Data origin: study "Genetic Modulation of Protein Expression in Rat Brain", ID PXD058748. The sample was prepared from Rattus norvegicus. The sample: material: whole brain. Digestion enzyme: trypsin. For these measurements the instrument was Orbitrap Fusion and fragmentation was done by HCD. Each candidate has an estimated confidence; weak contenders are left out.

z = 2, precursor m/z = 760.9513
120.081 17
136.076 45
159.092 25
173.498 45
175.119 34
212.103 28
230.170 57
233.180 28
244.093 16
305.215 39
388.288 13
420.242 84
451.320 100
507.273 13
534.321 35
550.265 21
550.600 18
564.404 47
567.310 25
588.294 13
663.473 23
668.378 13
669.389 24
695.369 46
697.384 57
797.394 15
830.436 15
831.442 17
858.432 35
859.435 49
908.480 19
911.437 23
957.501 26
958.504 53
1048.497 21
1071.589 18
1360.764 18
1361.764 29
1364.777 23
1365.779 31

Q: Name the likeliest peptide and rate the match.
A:
#1 [TMTpro]-DFQYVLK[TMTpro] (0.99)

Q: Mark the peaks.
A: 451.320: y1, 420.242: b1, 564.404: y2, 695.369: b3, 136.076: Y immonium, 305.215: tag ion, 858.432: b4, 957.501: b5, 567.310: b2, 663.473: y3, 120.081: F immonium, 830.436: a4
Likely co-fragmented peptide: [TMTpro]-TAGYPNVNIHNFTTSWR [z=3] - 175.119: y1, 534.321: b3, 697.384: b4, 797.394: y6, 908.480: b6, 911.437: y7, 1048.497: y8